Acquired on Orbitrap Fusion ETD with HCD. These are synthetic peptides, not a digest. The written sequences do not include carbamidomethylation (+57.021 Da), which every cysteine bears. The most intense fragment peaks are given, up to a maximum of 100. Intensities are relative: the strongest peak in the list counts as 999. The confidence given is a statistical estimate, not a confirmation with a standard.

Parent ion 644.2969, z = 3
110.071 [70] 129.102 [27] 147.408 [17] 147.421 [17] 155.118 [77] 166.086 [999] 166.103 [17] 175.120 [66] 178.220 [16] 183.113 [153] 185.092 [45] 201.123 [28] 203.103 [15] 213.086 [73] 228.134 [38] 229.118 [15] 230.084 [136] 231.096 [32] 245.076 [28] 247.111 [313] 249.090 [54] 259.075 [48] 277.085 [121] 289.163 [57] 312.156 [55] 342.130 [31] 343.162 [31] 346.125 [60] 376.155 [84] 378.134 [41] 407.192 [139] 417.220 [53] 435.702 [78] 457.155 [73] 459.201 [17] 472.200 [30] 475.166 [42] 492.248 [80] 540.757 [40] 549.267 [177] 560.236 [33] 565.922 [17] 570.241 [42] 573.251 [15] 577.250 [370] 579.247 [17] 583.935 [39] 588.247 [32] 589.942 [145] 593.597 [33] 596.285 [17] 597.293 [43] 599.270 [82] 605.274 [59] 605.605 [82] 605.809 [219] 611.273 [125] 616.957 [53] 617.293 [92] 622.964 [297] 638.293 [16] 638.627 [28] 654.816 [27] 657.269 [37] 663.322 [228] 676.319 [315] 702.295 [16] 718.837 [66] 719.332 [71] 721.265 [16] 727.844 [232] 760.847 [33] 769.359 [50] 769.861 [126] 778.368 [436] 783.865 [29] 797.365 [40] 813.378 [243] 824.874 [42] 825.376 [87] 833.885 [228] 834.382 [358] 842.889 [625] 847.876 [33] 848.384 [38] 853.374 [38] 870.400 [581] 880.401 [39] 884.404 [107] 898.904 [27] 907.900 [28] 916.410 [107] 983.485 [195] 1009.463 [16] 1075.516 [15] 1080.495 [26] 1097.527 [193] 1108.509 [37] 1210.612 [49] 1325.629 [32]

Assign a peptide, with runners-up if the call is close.
VM(ox)ETEDLNLGHVCQNR
Confidence: 99%

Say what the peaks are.
175.120	y1
289.163	y2
417.220	y3
577.250	y4
676.319	y5
813.378	y6
407.192	y6 2+
870.400	y7
435.702	y7 2+
983.485	y8
492.248	y8 2+
1097.527	y9
549.267	y9 2+
1210.612	y10
605.809	y10 2+
1325.629	y11
663.322	y11 2+
727.844	y12 2+
778.368	y13 2+
842.889	y14 2+
916.410	y15 2+
611.273	y15 3+
247.111	b2
376.155	b3
721.265	b6
853.374	y7-NH3
1080.495	y9-NH3
540.757	y9-NH3 2+
597.293	y10-NH3 2+
654.816	y11-NH3 2+
718.837	y12-H2O 2+
719.332	y12-NH3 2+
769.359	y13-H2O 2+
769.861	y13-NH3 2+
833.885	y14-H2O 2+
884.404	y15-CH4SO 2+
907.900	y15-NH3 2+
183.113	b2-CH4SO
312.156	b3-CH4SO
657.269	b6-CH4SO
622.964	precursor-CH4SO 3+
638.293	precursor-H2O 3+
638.627	precursor-NH3 3+
201.123	internal DL-CO
203.103	internal ET-CO
213.086	internal ET-H2O
228.134	internal LN
229.118	internal DL
231.096	internal ET
245.076	internal ED
249.090	internal M(ox)E-CO
259.075	internal M(ox)E-H2O
277.085	internal M(ox)E
343.162	internal DLN
346.125	internal TED
378.134	internal M(ox)ET
459.201	internal TEDL
472.200	internal EDLN
475.166	internal ETED
110.071	H immonium
834.382	y14-H2O 2+ isotope